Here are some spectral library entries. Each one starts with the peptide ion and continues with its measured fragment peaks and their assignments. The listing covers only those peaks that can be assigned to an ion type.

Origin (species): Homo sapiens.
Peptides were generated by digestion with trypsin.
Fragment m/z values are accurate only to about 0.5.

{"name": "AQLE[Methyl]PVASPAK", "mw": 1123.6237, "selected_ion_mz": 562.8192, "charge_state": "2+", "peaks": [[199.93, 0.119, "b2"], [298.21, 0.046, "y3-NH3"], [313.01, 0.125, "b3"], [315.17, 0.048, "y3"], [402.39, 0.126, "y4"], [428.21, 0.044, "a4"], [439.33, 0.054, "b4-NH3"], [455.32, 0.028, "y5-H2O"], [456.11, 0.309, "b4"], [473.26, 0.030, "y5"], [635.32, 0.029, "b6-NH3"], [652.14, 0.167, "b6"], [669.39, 1.000, "y7"], [670.40, 0.137, "y7 M+1"], [723.41, 0.059, "b7"], [792.49, 0.027, "b8-H2O"], [810.60, 0.047, "b8"], [811.65, 0.027, "b8 M+1"], [812.45, 0.386, "y8"], [813.49, 0.092, "y8 M+1"], [925.48, 0.875, "y9"], [926.61, 0.156, "y9 M+1"], [978.56, 0.023, "b10"]]}
How sure: very likely

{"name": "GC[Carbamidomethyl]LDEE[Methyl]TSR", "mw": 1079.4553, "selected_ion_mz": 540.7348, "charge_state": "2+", "peaks": [[175.13, 0.029, "y1"], [201.07, 0.105, "b2-NH3"], [217.90, 0.145, "b2"], [262.37, 0.053, "y2"], [363.29, 0.089, "y3"], [446.15, 0.049, "b4"], [506.45, 0.122, "y4"], [531.65, 0.654, "prec-H2O++"], [635.40, 0.283, "y5"], [636.32, 0.020, "y5 M+1"], [750.51, 1.000, "y6"], [751.46, 0.041, "y6 M+1"], [801.42, 0.080, "b7-H2O"], [863.56, 0.683, "y7"], [864.59, 0.109, "y7 M+1"], [888.44, 0.028, "b8-H2O"], [906.41, 0.050, "b8"]]}
How sure: very likely